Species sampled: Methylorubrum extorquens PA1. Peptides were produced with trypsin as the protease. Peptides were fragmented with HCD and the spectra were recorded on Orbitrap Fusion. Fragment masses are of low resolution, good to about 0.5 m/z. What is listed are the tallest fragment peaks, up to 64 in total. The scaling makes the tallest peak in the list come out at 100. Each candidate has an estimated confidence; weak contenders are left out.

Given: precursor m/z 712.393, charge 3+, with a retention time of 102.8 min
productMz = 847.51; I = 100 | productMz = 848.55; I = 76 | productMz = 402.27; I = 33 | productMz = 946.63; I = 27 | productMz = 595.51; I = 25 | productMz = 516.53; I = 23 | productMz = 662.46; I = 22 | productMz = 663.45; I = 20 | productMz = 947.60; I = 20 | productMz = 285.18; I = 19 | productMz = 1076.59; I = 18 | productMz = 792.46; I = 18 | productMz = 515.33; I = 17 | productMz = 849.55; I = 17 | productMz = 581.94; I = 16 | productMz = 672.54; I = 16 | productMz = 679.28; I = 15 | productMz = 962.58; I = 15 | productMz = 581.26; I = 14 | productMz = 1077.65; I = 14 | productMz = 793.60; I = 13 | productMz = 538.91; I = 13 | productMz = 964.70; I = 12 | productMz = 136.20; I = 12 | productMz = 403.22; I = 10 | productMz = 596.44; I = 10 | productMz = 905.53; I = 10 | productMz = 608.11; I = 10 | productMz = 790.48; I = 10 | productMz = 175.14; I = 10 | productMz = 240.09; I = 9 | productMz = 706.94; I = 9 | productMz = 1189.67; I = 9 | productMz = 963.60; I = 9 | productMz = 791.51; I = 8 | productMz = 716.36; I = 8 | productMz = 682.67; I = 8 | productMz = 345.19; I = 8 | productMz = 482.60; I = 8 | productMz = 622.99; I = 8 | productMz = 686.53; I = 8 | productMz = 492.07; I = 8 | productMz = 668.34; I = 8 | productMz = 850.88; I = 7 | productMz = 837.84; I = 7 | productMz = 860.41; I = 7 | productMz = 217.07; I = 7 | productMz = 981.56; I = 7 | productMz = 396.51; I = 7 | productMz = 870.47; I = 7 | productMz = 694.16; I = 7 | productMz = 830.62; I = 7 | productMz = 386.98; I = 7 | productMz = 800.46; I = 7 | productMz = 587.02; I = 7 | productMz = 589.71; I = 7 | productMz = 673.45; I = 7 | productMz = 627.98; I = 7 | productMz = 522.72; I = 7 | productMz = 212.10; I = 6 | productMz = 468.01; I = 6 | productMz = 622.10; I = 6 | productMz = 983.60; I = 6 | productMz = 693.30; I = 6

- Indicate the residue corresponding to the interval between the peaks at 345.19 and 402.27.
  The gap amounts to 57.08; the matching residue is glycine (G) at residue mass 57.02.

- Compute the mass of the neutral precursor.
  By the relation M = (m/z − 1.00728) × 3, M is 2134.157 Da.

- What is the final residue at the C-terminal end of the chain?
  Arginine (R)

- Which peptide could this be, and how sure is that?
  YGSDKGALIGNLVGQFLGGLR [high, 99%]

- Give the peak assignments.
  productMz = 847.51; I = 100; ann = y8 | productMz = 848.55; I = 76; ann = ? | productMz = 402.27; I = 33; ann = y4 | productMz = 946.63; I = 27; ann = y9 | productMz = 595.51; I = 25; ann = b12++ | productMz = 516.53; I = 23; ann = ? | productMz = 662.46; I = 22; ann = y6 | productMz = 663.45; I = 20; ann = ? | productMz = 947.60; I = 20; ann = y9 iso1 | productMz = 285.18; I = 19; ann = ? | productMz = 1076.59; I = 18; ann = b11 | productMz = 792.46; I = 18; ann = b8 | productMz = 515.33; I = 17; ann = y5 | productMz = 849.55; I = 17; ann = ? | productMz = 581.94; I = 16; ann = ? | productMz = 672.54; I = 16; ann = y13++ | productMz = 679.28; I = 15; ann = b7 | productMz = 962.58; I = 15; ann = b10 | productMz = 581.26; I = 14; ann = ? | productMz = 1077.65; I = 14; ann = b11 iso1 | productMz = 793.60; I = 13; ann = ? | productMz = 538.91; I = 13; ann = b11++ | productMz = 964.70; I = 12; ann = ? | productMz = 136.20; I = 12; ann = Imm-Y | productMz = 403.22; I = 10; ann = y4 iso1 | productMz = 596.44; I = 10; ann = ? | productMz = 905.53; I = 10; ann = b9 | productMz = 608.11; I = 10; ann = ? | productMz = 790.48; I = 10; ann = y7 | productMz = 175.14; I = 10; ann = y1 | productMz = 240.09; I = 9; ann = ? | productMz = 706.94; I = 9; ann = ? | productMz = 1189.67; I = 9; ann = b12 | productMz = 963.60; I = 9; ann = b10 iso1 | productMz = 791.51; I = 8; ann = ? | productMz = 716.36; I = 8; ann = ? | productMz = 682.67; I = 8; ann = ? | productMz = 345.19; I = 8; ann = y3 | productMz = 482.60; I = 8; ann = ? | productMz = 622.99; I = 8; ann = ? | productMz = 686.53; I = 8; ann = ? | productMz = 492.07; I = 8; ann = ? | productMz = 668.34; I = 8; ann = ? | productMz = 850.88; I = 7; ann = ? | productMz = 837.84; I = 7; ann = ? | productMz = 860.41; I = 7; ann = ? | productMz = 217.07; I = 7; ann = ? | productMz = 981.56; I = 7; ann = ? | productMz = 396.51; I = 7; ann = ? | productMz = 870.47; I = 7; ann = ? | productMz = 694.16; I = 7; ann = ? | productMz = 830.62; I = 7; ann = ? | productMz = 386.98; I = 7; ann = ? | productMz = 800.46; I = 7; ann = ? | productMz = 587.02; I = 7; ann = ? | productMz = 589.71; I = 7; ann = ? | productMz = 673.45; I = 7; ann = ? | productMz = 627.98; I = 7; ann = ? | productMz = 522.72; I = 7; ann = ? | productMz = 212.10; I = 6; ann = b4++ | productMz = 468.01; I = 6; ann = ? | productMz = 622.10; I = 6; ann = ? | productMz = 983.60; I = 6; ann = ? | productMz = 693.30; I = 6; ann = ?

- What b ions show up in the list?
  b4, b7, b8, b9, b10, b11 and b12.

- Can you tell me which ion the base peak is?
  You are looking at y8 at m/z 847.51, which corresponds to the last 8 residues (GQFLGGLR), charge 1+.